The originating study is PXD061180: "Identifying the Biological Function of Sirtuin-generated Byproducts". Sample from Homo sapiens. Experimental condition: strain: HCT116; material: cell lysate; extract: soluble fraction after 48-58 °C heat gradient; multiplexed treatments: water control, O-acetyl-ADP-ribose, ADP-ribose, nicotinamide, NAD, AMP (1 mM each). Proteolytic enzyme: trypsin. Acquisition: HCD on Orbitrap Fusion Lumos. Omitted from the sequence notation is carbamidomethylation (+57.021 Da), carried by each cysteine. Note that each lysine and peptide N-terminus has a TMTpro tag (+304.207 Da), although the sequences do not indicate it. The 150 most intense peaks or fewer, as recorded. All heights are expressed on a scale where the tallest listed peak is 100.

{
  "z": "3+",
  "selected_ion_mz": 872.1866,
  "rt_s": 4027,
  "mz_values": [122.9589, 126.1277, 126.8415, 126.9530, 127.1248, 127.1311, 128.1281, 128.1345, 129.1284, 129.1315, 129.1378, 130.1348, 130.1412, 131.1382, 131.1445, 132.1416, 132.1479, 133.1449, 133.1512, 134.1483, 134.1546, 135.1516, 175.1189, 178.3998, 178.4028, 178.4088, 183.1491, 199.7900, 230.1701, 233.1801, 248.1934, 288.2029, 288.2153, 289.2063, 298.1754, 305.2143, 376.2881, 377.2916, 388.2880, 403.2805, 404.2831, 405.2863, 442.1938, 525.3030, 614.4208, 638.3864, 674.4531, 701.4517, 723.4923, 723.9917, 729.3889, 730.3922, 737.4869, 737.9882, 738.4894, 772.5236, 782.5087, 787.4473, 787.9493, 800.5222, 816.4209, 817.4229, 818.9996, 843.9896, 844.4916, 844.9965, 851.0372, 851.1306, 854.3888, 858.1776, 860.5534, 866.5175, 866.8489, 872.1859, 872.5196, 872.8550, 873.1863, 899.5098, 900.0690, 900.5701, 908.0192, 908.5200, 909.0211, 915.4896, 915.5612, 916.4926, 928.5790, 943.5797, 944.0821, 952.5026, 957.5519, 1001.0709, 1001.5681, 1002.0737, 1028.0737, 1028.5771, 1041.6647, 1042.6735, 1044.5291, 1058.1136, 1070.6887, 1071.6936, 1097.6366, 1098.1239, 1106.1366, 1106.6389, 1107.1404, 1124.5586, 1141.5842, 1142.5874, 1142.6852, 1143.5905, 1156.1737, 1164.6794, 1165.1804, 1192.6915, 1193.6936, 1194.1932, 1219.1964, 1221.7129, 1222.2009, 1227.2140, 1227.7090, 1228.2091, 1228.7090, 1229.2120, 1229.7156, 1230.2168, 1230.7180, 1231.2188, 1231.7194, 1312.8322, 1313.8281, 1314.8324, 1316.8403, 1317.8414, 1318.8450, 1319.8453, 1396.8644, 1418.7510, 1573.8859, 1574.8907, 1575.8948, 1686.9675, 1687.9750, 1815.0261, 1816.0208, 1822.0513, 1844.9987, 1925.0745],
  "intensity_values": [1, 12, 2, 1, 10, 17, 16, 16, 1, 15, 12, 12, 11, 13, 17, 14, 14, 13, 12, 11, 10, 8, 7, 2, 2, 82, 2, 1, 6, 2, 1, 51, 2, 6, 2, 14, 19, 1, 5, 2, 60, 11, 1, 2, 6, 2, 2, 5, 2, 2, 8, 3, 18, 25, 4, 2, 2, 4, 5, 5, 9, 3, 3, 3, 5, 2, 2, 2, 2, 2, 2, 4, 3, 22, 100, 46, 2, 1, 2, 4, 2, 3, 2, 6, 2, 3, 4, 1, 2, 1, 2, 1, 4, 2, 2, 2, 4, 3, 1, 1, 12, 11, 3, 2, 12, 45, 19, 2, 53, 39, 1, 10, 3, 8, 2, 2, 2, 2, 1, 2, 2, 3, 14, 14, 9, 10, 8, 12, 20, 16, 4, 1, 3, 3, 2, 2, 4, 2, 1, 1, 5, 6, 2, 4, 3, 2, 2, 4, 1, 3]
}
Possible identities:
1. VPLSVQLKPEVSPTQDIR	secure, 99%
Modifications: only the fixed ones | Molecular formula: C105[13C]14H202N26[15N]4O34 | Matched intensity: 57% | Bonds covered: 13 of 17 | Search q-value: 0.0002 | Taxon: Homo sapiens | Precursor neutral mass: 2613.538 Da | Residues whose order the peaks leave open: P2-L3, P13-D16
Explained peaks: 404.2831 = b1 | 1141.5842 = y10 | 288.2029 = y2 | 1142.5874 = y10 M+1 | 737.9882 = b8 2+ M+1 | 872.1859 = precursor 3+ | 376.2881 = a1 | 737.4869 = b8 2+ | 131.1445 = reporter ion | 127.1311 = reporter ion | 128.1281 = reporter ion | 128.1345 = reporter ion | 129.1315 = reporter ion | 305.2143 = tag ion | 132.1416 = reporter ion | 132.1479 = reporter ion | 133.1449 = reporter ion | 131.1382 = reporter ion | 133.1512 = reporter ion | 1106.1366 = y17 2+ | 126.1277 = reporter ion | 129.1378 = reporter ion | 130.1348 = reporter ion | 130.1412 = reporter ion | 134.1483 = reporter ion | 405.2863 = b1 M+1 | 134.1546 = reporter ion | 127.1248 = reporter ion | 1143.5905 = y10 M+2 | 816.4209 = y7 | 135.1516 = reporter ion | 729.3889 = y6 | 175.1189 = y1 | 1574.8907 = y11 M+1 | 289.2063 = y2 M+1 | 915.4896 = y8 | 614.4208 = b3 | 787.9493 = y11 2+ M+1 | 701.4517 = b4 | 1573.8859 = y11 | 844.4916 = y12 2+ M+1 | 800.5222 = b5 | 738.4894 = b8 2+ M+2 | 928.5790 = b6 | 900.5701 = b11 2+ M+1 | 787.4473 = y11 2+ | 866.5175 = precursor-NH3 3+ | 1041.6647 = b7 | 1686.9675 = y12 | 843.9896 = y12 2+ | 908.5200 = y13 2+ M+1 | 817.4229 = y7 M+1 | 1042.6735 = b7 M+1 | 866.8489 = precursor-NH3 3+ M+1 | 916.4926 = y8 M+1 | 730.3922 = y6 M+1 | 1687.9750 = y12 M+1 | 944.0821 = b12 2+ M+1 | 900.0690 = b11 2+ | 1124.5586 = y10-NH3 | 909.0211 = y13 2+ M+2 | 525.3030 = int(PLSVQ) | 638.3864 = int(PLSVQL) | 908.0192 = y13 2+ | 1816.0208 = y13 M+1 | 782.5087 = b5-H2O | 957.5519 = y14 2+ | 298.1754 = int(PLS) | 1815.0261 = y13 | 674.4531 = int(QLK) | 772.5236 = a5 | 844.9965 = y12 2+ M+2 | 1575.8948 = y11 M+2 | 943.5797 = b12 2+ | 1044.5291 = y9 | 899.5098 = y13-NH3 2+ | 129.1284 = reporter ion | 442.1938 = int(PTQD) | 1001.0709 = y15 2+ | 377.2916 = a1 M+1